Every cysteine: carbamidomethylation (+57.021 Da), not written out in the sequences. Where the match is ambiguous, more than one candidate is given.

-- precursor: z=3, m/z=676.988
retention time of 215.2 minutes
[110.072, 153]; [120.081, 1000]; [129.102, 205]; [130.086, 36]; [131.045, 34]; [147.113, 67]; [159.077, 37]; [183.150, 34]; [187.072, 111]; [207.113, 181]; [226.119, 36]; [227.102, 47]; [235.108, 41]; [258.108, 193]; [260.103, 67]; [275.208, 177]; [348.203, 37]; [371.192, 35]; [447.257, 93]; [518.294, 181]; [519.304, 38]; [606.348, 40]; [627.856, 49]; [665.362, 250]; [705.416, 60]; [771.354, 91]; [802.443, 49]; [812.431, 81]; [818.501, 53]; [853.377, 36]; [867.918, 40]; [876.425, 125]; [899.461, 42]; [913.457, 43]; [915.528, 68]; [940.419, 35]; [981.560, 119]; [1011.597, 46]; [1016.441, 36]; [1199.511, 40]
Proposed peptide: [Carbamyl]-SFPLHFDENSFFAGDKK, confident, 99%
Modified residues: carbamylation on the N-terminus; Protein match: ERO1-like protein alpha (ERO1A, Q96HE7); Order taken from the database: P3-L4, H5-E8, G14-D15
Identified fragments: 110.07 immonium H; 120.08 immonium F; 129.10 y1-H2O; 130.09 y1-NH3; 131.05 b1; 147.11 y1; 207.11 internal SF-CO; 235.11 internal SF; 260.10 b2-H2O; 275.21 y2; 348.20 internal PLH; 447.26 y4; 518.29 y5; 665.36 y6; 771.35 y13++; 812.43 y7; 867.92 y15-NH3++; 876.43 y15++; 899.46 y8; 1016.44 b8; 1199.51 b10-H2O

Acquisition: The sample under study is from Homo sapiens. The sample: material: cell line; strain: SNU119. Proteins were digested with trypsin. Spectra were acquired by HCD fragmentation.